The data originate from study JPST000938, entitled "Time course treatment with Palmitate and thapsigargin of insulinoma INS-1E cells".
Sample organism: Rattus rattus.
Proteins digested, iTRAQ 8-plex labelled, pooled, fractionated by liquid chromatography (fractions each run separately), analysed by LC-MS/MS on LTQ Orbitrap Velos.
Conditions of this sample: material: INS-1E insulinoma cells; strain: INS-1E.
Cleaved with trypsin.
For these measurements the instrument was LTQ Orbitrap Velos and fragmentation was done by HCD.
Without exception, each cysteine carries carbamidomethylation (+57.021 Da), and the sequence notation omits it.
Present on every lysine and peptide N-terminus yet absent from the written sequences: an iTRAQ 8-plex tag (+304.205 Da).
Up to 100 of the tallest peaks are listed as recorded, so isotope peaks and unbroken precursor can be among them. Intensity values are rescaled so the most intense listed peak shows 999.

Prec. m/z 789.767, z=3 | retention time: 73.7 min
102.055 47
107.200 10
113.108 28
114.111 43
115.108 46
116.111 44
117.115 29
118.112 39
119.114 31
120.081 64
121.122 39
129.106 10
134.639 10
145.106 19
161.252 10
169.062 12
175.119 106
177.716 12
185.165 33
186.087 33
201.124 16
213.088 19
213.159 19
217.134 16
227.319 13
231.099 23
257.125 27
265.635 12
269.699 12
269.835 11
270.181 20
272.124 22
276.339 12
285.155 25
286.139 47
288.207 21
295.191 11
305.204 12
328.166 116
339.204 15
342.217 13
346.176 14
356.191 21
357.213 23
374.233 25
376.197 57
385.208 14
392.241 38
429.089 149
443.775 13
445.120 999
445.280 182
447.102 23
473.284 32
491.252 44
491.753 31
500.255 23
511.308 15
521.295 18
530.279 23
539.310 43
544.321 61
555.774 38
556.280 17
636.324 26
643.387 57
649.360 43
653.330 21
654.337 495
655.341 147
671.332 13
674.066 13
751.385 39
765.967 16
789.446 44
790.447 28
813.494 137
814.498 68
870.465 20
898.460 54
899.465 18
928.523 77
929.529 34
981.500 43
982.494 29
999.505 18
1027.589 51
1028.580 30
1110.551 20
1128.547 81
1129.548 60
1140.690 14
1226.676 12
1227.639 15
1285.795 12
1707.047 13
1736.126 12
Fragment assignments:
175.119 → y1 +R
288.207 → y2 +L
473.284 → y4 +NA
544.321 → y5 +A
643.387 → y6 +V
813.494 → y8 +GI
928.523 → y9 +D
1027.589 → y10 +V
1140.690 → y11 +I
392.241 → b1 +S
539.310 → b2 +F
654.337 → b3 +D
751.385 → b4 +P
898.460 → b5 +F
999.505 → b6 +T
1128.547 → b7 +E
1227.639 → b8 +V
342.217 → y3-NH3
521.295 → b2-H2O
636.324 → b3-H2O
981.500 → b6-H2O
1110.551 → b7-H2O
511.308 → a2
870.465 → a5
257.125 → int(ANA)
270.181 → int(GIV)
272.124 → int(VDG)
285.155 → int(VAN)
286.139 → int(DGI)
328.166 → int(PFT-H2O)
346.176 → int(PFT)
356.191 → int(VANA)
385.208 → int(IVDG)
102.055 → imm. E
113.108 → reporter ion
114.111 → reporter ion
115.108 → reporter ion
116.111 → reporter ion
117.115 → reporter ion
118.112 → reporter ion
119.114 → reporter ion
121.122 → reporter ion
655.341 → b3 iso1
814.498 → y8 iso1
899.465 → b5 iso1
929.529 → y9 iso1
982.494 → b6-H2O iso1
1028.580 → y10 iso1
1129.548 → b7 iso1
ID: SFDPFTEVIVDGIVANALR (confidence 99%)
Calculated monoisotopic mass: 2366.2789 Da; Share of listed intensity explained: 53%; Backbone bonds with an ion: 16 of 18; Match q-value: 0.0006; Measured neutral mass: 2366.279 Da; Order not fixed by the main ion series: G12-I13, N16-A17